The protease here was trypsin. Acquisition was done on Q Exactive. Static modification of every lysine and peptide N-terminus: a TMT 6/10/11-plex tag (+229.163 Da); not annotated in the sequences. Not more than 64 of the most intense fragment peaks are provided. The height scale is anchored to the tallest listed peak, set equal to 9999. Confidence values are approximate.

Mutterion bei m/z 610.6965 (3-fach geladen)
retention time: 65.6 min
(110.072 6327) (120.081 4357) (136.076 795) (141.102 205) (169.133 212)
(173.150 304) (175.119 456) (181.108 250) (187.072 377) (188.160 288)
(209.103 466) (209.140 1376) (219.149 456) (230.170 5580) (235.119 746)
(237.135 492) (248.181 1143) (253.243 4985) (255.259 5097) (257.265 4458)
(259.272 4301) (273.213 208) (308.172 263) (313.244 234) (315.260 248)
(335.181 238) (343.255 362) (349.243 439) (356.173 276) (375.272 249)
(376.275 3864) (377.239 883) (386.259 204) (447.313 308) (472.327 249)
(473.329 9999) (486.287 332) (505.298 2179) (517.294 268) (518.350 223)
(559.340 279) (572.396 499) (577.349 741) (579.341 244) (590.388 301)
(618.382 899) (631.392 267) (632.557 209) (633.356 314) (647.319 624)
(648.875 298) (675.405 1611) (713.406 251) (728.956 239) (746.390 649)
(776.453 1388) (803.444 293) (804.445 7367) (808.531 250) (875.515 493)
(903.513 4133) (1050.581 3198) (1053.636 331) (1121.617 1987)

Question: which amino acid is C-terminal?
K = lysine.

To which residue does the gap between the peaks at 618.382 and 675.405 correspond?
The residue matching the gap of 57.023 is glycine (G), residue mass 57.021.

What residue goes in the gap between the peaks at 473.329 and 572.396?
The spacing comes out at 99.067. That corresponds to valine (V), residue mass 99.068.

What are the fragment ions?
376.275 is y1 | 473.329 is y2 | 572.396 is y3 | 377.239 is b1 | 505.298 is b2 | 618.382 is b3 | 675.405 is b4 | 804.445 is b5 | 903.513 is b6 | 1050.581 is b7 | 1121.617 is b8 | 349.243 is a1 | 590.388 is a3 | 776.453 is a5 | 875.515 is a6 | 181.108 is internal AH-CO | 187.072 is internal GE | 209.103 is internal AH | 209.140 is internal HV-CO | 237.135 is internal HV | 308.172 is internal AHV | 356.173 is internal FAH | 110.072 is immonium H | 120.081 is immonium F | 230.170 is cleaved tag

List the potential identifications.
1) FQIGEVFAHVPK: firm

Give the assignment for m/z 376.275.
Peak m/z 376.275 -> y1: the last residue (K), charge 1+.

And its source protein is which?
Prefoldin subunit 4 (KIW84_063926, A0A9D4WCY2, Pisum sativum), residues 63 to 74.

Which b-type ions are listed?
b1, b2, b3, b4, b5, b6, b7 and b8.

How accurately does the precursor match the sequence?
Using the theoretical m/z of 610.6941, one obtains an error of +3.9 ppm.